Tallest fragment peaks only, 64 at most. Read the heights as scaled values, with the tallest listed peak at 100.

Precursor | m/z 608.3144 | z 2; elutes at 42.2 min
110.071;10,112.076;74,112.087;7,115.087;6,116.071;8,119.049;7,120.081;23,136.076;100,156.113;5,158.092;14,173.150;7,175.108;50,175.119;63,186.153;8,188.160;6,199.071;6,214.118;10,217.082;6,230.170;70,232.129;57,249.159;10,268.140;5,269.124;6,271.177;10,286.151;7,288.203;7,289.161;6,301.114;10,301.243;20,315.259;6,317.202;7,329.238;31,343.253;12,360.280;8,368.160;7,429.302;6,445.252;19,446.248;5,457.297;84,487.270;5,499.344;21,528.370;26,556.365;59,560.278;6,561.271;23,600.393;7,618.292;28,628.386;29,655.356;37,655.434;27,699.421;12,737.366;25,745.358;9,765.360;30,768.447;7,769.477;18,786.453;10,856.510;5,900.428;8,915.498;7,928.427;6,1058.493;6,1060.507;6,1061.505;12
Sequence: [TMT6plex]-SEDGFYIR 99%
Mods: a TMT 6/10/11-plex tag on the N-terminus
Chemical formula: C52[13C]4H83N12[15N]O17
Theoretical neutral mass: 1214.6134 Da
Explained intensity: 38%
Backbone bonds with an ion: 7 of 7
Observed mass: 1214.614 Da
Order not fixed by the main ion series: none
Peak labels: y1 = 175.119, y2 = 288.203, y5 = 655.356, b1 = 317.202, b2 = 446.248, b3 = 561.271, b4 = 618.292, b5 = 765.360, b6 = 928.427, y1-17 = 158.092, y2-17 = 271.177, a5 = 737.366, a6 = 900.428, internal GFY = 368.160, Imm-R-17 = 112.087, Imm-F = 120.081, Imm-Y = 136.076, cleaved tag = 230.170

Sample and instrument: Taxonomy: Lathyrus oleraceus subsp. oleraceus. Protease for the digest: trypsin. Note that the data were acquired on Q Exactive with HCD fragmentation.